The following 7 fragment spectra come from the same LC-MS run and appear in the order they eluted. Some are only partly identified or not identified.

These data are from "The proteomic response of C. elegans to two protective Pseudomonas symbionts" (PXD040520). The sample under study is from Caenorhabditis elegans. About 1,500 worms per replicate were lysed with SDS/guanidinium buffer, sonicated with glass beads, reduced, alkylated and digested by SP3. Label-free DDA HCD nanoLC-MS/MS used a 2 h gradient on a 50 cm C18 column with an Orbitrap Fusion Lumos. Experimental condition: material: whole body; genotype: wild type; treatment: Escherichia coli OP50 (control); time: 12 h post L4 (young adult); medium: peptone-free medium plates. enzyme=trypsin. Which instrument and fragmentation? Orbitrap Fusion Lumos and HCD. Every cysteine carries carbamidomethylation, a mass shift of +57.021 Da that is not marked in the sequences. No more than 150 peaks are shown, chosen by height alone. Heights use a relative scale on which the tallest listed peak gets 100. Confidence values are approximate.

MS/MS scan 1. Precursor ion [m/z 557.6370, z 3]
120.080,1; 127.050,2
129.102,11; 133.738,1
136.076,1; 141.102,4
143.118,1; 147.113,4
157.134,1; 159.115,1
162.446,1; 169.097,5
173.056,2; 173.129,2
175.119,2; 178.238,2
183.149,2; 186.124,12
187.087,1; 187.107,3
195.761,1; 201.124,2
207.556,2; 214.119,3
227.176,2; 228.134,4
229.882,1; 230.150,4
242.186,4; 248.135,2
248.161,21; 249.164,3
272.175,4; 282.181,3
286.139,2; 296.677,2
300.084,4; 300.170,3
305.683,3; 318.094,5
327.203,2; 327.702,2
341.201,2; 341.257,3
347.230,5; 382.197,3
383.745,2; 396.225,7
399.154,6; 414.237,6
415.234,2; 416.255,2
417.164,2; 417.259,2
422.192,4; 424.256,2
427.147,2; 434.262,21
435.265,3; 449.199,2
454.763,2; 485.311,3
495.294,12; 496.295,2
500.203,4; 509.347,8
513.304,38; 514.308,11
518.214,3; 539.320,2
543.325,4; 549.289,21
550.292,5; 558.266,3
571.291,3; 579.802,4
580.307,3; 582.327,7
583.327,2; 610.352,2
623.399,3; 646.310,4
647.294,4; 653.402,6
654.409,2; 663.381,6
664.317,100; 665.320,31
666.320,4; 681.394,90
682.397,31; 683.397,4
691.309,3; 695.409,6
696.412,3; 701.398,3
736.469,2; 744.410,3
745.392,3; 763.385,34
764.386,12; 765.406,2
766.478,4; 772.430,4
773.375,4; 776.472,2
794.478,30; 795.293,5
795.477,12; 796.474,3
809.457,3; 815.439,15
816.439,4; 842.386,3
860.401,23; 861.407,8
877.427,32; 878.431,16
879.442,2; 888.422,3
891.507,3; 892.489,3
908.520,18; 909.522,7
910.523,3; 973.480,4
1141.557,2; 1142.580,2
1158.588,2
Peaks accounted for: 147.113 [y1] | 248.161 [y2] | 347.230 [y3] | 434.262 [y4] | 549.289 [y5] | 664.317 [y6] | 763.385 [y7] | 382.197 [y7^2+] | 877.427 [y8] | 579.802 [y11^2+] | 173.056 [b2] | 286.139 [b3] | 414.237 [b4] | 513.304 [b5] | 610.352 [b6] | 305.683 [b6^2+] | 681.394 [b7] | 341.201 [b7^2+] | 794.478 [b8] | 908.520 [b9] | 454.763 [b9^2+] | 129.102 [y1-H2O] | 230.150 [y2-H2O] | 416.255 [y4-H2O] | 646.310 [y6-H2O] | 647.294 [y6-NH3] | 860.401 [y8-NH3] | 973.480 [y9-NH3] | 571.291 [y11-NH3^2+] | 396.225 [b4-H2O] | 495.294 [b5-H2O] | 296.677 [b6-H2O^2+] | 663.381 [b7-H2O] | 776.472 [b8-H2O] | 485.311 [a5] | 653.402 [a7] | 766.478 [a8] | 141.102 [PA-CO internal] | 159.115 [SV-CO internal] | 169.097 [PA internal] | 173.129 [VT-CO internal] | 186.124 [NV-CO internal] | 187.107 [SV internal] | 201.124 [VT internal] | 214.119 [NV internal] | 228.134 [IN internal] | 242.186 [LK internal] | 282.181 [PAI internal] | 300.084 [N[Deamidated]DS-H2O internal] | 318.094 [N[Deamidated]DS internal] | 327.203 [INV internal] | 341.257 [LKV internal] | 417.164 [VN[Deamidated]DS internal] | 249.164 [y2 isotope] | 435.265 [y4 isotope] | 496.295 [b5-H2O isotope] | 514.308 [b5 isotope] | 550.292 [y5 isotope] | 580.307 [y11^2+ isotope] | 654.409 [a7 isotope] | 665.320 [y6 isotope] | 666.320 [y6 2nd isotope] | 682.397 [b7 isotope] | 683.397 [b7 2nd isotope] | 764.386 [y7 isotope] | 795.477 [b8 isotope] | 796.474 [b8 2nd isotope] | 861.407 [y8-NH3 isotope] | 878.431 [y8 isotope] | 879.442 [y8 2nd isotope] | 909.522 [b9 isotope] | 910.523 [b9 2nd isotope]
Rank 1: GDLKVPAINVN[Deamidated]DSVTK [99%]
Mods: deamidation on N11
Elemental formula: C72H123N19O26
Explained intensity: 82%
Source protein: Adenosylhomocysteinase (ahcy-1, P27604)
Protein positions: 173-188

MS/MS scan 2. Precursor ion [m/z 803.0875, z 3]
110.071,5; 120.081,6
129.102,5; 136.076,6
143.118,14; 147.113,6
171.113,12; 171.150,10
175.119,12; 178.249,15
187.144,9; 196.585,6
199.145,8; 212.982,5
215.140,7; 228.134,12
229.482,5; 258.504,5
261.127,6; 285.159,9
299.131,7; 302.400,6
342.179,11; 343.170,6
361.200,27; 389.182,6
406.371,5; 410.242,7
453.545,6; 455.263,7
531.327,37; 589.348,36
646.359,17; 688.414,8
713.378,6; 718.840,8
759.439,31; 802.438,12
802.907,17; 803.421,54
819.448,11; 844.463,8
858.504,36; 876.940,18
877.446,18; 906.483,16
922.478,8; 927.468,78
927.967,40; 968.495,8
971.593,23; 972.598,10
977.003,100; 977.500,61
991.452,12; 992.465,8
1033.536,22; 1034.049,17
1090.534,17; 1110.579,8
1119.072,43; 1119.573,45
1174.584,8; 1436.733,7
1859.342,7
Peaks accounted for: 175.119 [y1] | 531.327 [y5] | 646.359 [y6] | 759.439 [y7] | 858.504 [y8] | 971.593 [y9] | 876.940 [y16^2+] | 927.468 [y17^2+] | 977.003 [y18^2+] | 1033.536 [y19^2+] | 1119.072 [y21^2+] | 171.113 [b2] | 228.134 [b3] | 342.179 [b4] | 455.263 [b5] | 968.495 [y18-NH3^2+] | 143.118 [a2] | 285.159 [GNI internal] | 877.446 [y16^2+ isotope] | 927.967 [y17^2+ isotope] | 972.598 [y9 isotope] | 977.500 [y18^2+ isotope] | 1119.573 [y21^2+ isotope]
Rank 1: AVGNIVTGTDEQTQLVLDSGVLR with a sodium ion in place of a proton (+21.982 Da); the site is not settled [90%]

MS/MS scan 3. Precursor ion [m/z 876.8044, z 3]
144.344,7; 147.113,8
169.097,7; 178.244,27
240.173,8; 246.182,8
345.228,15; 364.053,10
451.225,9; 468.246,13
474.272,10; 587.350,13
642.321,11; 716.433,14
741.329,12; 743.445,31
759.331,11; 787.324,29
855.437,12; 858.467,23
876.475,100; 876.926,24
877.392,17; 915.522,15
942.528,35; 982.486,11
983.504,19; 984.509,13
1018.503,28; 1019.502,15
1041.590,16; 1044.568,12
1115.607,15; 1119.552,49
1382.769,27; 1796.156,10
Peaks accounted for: 345.228 [y3] | 474.272 [y4] | 587.350 [y5] | 743.445 [y7] | 858.467 [y8] | 1018.503 [y9] | 1119.552 [y10] | 942.528 [b10] | 1041.590 [b11] | 1019.502 [y9 isotope]
Rank 1: KASGVIDSALVLNQLTCN[Deamidated]GVLEGIR [90%]
Mods: deamidation on N18
Elemental formula: C112H194N32O38S
Explained intensity: 34%
Source protein: Myosin-3 (myo-3, P12844)
Protein positions: 691-715

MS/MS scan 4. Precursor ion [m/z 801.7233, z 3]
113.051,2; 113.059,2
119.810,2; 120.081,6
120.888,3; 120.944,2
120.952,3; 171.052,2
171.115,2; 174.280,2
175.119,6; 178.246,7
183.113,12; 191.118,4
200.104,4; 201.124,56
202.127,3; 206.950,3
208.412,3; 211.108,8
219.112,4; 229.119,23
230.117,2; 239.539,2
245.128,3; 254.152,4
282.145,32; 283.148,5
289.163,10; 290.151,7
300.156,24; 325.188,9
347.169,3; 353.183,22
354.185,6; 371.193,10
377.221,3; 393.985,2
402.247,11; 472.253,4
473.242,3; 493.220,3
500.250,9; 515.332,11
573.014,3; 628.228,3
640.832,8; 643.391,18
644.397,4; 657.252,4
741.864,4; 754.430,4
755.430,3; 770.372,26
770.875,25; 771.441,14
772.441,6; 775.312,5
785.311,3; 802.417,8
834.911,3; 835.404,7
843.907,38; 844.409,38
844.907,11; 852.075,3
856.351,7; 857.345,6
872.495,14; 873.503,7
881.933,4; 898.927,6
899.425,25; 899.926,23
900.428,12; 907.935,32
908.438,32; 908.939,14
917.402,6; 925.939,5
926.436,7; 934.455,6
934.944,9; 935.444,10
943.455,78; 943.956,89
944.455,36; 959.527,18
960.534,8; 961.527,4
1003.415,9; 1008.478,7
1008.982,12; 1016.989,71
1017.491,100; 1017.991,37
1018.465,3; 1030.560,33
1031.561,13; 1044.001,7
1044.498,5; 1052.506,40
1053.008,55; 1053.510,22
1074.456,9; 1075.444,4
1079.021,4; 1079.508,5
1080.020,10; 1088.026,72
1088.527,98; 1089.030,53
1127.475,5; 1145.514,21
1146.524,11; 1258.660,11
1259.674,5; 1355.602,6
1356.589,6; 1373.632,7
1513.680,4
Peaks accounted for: 175.119 [y1] | 289.163 [y2] | 402.247 [y3] | 515.332 [y4] | 643.391 [y5] | 771.441 [y6] | 872.495 [y7] | 959.527 [y8] | 1030.560 [y9] | 741.864 [y13^2+] | 770.372 [y14^2+] | 843.907 [y15^2+] | 907.935 [y16^2+] | 943.455 [y17^2+] | 1016.989 [y18^2+] | 1052.506 [y19^2+] | 1088.026 [y20^2+] | 229.119 [b2] | 300.156 [b3] | 371.193 [b4] | 1008.478 [b10] | 898.927 [y16-H2O^2+] | 899.425 [y16-NH3^2+] | 934.455 [y17-H2O^2+] | 934.944 [y17-NH3^2+] | 1044.001 [y19-NH3^2+] | 1079.021 [y20-H2O^2+] | 1079.508 [y20-NH3^2+] | 211.108 [b2-H2O] | 282.145 [b3-H2O] | 353.183 [b4-H2O] | 500.250 [b5-H2O] | 1127.475 [b11-H2O] | 201.124 [a2] | 191.118 [AF-CO internal] | 200.104 [AQ internal] | 219.112 [AF internal] | 290.151 [AAF internal] | 347.169 [FAQ internal] | 120.081 [immonium F] | 202.127 [a2 isotope] | 283.148 [b3-H2O isotope] | 354.185 [b4-H2O isotope] | 644.397 [y5 isotope] | 770.875 [y14^2+ isotope] | 772.441 [y6 isotope] | 844.409 [y15^2+ isotope] | 844.907 [y15^2+ 2nd isotope] | 873.503 [y7 isotope] | 899.926 [y16-NH3^2+ isotope] | 900.428 [y16-NH3^2+ 2nd isotope] | 908.438 [y16^2+ isotope] | 908.939 [y16^2+ 2nd isotope] | 935.444 [y17-NH3^2+ isotope] | 943.956 [y17^2+ isotope] | 944.455 [y17^2+ 2nd isotope] | 960.534 [y8 isotope] | 1017.491 [y18^2+ isotope] | 1017.991 [y18^2+ 2nd isotope] | 1031.561 [y9 isotope] | 1044.498 [y19-NH3^2+ isotope] | 1053.008 [y19^2+ isotope] | 1053.510 [y19^2+ 2nd isotope] | 1088.527 [y20^2+ isotope] | 1089.030 [y20^2+ 2nd isotope]
Rank 1: EVAAFAQFGSDLDASTQQLLNR + a sodium ion in place of a proton (+21.982 Da) (site open) [90%]
Source protein: ATP synthase subunit alpha, mitochondrial (atp-1, Q9XXK1)
Protein positions: 427-448

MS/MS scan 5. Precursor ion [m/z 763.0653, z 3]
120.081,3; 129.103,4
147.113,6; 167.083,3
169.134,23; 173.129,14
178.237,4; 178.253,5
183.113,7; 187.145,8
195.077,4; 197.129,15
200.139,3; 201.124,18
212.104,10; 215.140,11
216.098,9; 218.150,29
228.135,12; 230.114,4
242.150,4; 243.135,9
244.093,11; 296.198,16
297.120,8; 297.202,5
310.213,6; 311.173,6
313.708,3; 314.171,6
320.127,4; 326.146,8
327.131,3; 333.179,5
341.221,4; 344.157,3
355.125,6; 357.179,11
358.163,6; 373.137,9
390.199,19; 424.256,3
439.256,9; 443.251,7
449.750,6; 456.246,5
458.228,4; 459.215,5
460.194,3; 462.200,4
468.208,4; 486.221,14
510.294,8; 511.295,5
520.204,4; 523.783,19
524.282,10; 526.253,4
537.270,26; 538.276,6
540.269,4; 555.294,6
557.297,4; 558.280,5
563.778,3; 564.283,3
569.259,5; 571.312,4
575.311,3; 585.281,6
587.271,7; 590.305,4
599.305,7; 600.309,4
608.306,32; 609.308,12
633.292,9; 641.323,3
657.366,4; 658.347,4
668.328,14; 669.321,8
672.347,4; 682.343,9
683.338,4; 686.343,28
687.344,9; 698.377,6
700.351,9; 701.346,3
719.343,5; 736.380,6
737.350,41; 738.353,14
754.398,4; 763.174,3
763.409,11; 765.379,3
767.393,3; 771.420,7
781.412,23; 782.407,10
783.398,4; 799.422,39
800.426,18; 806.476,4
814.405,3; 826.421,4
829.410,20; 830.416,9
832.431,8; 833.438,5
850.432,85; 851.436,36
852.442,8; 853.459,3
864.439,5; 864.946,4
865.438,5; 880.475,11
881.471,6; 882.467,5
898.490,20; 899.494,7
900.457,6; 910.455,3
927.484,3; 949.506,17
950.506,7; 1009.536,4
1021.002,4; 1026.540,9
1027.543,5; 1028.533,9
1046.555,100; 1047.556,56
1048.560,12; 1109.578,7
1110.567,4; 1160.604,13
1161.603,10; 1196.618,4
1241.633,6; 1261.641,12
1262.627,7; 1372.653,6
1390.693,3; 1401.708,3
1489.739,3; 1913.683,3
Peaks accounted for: 147.113 [y1] | 218.150 [y2] | 333.179 [y3] | 390.199 [y4] | 537.270 [y5] | 608.306 [y6] | 737.350 [y7] | 850.432 [y8] | 949.506 [y9] | 1046.555 [y10] | 523.783 [y10^2+] | 1160.604 [y11] | 1261.641 [y12] | 201.124 [b2] | 443.251 [b4] | 558.280 [b5] | 686.343 [b6] | 799.422 [b7] | 898.490 [b8] | 1026.540 [b9] | 1241.633 [b11] | 129.103 [y1-H2O] | 200.139 [y2-H2O] | 719.343 [y7-H2O] | 832.431 [y8-H2O] | 1028.533 [y10-H2O] | 736.380 [y14-NH3^2+] | 183.113 [b2-H2O] | 296.198 [b3-H2O] | 540.269 [b5-H2O] | 668.328 [b6-H2O] | 781.412 [b7-H2O] | 880.475 [b8-H2O] | 1109.578 [b10-H2O] | 1110.567 [b10-NH3] | 173.129 [a2] | 658.347 [a6] | 169.134 [PV-CO internal] | 187.145 [TL-CO internal] | 197.129 [PV internal] | 212.104 [NP internal] | 215.140 [TL internal] | 216.098 [TN internal] | 228.135 [VQ internal] | 230.114 [QT internal] | 242.150 [QI internal] | 243.135 [LE internal] | 244.093 [DQ internal] | 310.213 [PVL internal] | 311.173 [NPV internal] | 314.171 [LEA internal] | 320.127 [FGN[Deamidated] internal] | 326.146 [QTN-H2O internal] | 341.221 [QIV internal] | 344.157 [QTN internal] | 355.125 [EDQ-H2O internal] | 357.179 [DQI internal] | 358.163 [LED internal] | 373.137 [EDQ internal] | 424.256 [NPVL internal] | 439.256 [PVLE internal] | 456.246 [DQIV internal] | 486.221 [LEDQ internal] | 510.294 [PVLEA internal] | 657.366 [PVLEAF internal] | 120.081 [immonium F] | 297.202 [b3-H2O isotope] | 511.295 [PVLEA internal isotope] | 524.282 [y10^2+ isotope] | 538.276 [y5 isotope] | 609.308 [y6 isotope] | 687.344 [b6 isotope] | 738.353 [y7 isotope] | 800.426 [b7 isotope] | 833.438 [y8-H2O isotope] | 851.436 [y8 isotope] | 852.442 [y8 2nd isotope] | 881.471 [b8-H2O isotope] | 882.467 [b8-H2O 2nd isotope] | 899.494 [b8 isotope] | 950.506 [y9 isotope] | 1027.543 [b9 isotope] | 1047.556 [y10 isotope] | 1048.560 [y10 2nd isotope] | 1161.603 [y11 isotope]
Rank 1: VTLEDQIVQTNPVLEAFGN[Deamidated]AK [99%]
Mods: deamidation on N19
Elemental formula: C101H163N25O35
Explained intensity: 78%

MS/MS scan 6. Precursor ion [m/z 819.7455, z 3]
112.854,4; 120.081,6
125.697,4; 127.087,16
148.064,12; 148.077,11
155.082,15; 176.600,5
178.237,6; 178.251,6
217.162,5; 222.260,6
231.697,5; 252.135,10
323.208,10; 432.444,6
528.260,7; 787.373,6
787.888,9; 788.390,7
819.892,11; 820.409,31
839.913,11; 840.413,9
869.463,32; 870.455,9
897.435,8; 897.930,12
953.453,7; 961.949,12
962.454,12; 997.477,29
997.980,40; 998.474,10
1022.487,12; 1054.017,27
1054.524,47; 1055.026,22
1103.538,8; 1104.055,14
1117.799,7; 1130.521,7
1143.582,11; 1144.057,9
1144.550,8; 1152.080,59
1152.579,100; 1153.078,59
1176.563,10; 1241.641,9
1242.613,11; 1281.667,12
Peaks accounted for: 869.463 [y7] | 1054.524 [y9] | 1281.667 [y11] | 839.913 [y14^2+] | 897.435 [y15^2+] | 961.949 [y16^2+] | 997.477 [y17^2+] | 1054.017 [y18^2+] | 1103.538 [y19^2+] | 1152.080 [y20^2+] | 155.082 [b2] | 252.135 [b3] | 1176.563 [b11] | 528.260 [y4-NH3] | 953.453 [y16-NH3^2+] | 1143.582 [y20-NH3^2+] | 127.087 [a2] | 120.081 [immonium F] | 840.413 [y14^2+ isotope] | 897.930 [y15^2+ isotope] | 962.454 [y16^2+ isotope] | 997.980 [y17^2+ isotope] | 998.474 [y17^2+ 2nd isotope] | 1152.579 [y20^2+ isotope] | 1153.078 [y20^2+ 2nd isotope]
Rank 1: GPPVLAEDFLDINGQPINPWSR with a sodium ion in place of a proton (+21.982 Da) (unlocalised) [40%]

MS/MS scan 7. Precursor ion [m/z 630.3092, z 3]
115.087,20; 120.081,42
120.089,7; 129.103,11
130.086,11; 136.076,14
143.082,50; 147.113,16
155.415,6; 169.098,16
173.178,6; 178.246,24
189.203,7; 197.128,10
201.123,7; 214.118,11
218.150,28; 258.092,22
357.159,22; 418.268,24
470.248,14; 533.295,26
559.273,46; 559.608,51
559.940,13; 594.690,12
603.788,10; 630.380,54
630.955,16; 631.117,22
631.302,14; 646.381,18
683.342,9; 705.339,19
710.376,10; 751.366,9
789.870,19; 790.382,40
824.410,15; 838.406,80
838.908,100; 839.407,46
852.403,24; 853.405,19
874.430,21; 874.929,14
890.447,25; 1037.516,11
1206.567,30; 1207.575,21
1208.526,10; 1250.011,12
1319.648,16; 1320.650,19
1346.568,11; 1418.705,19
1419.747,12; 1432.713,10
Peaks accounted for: no assignments
Rank 1: no peptide assigned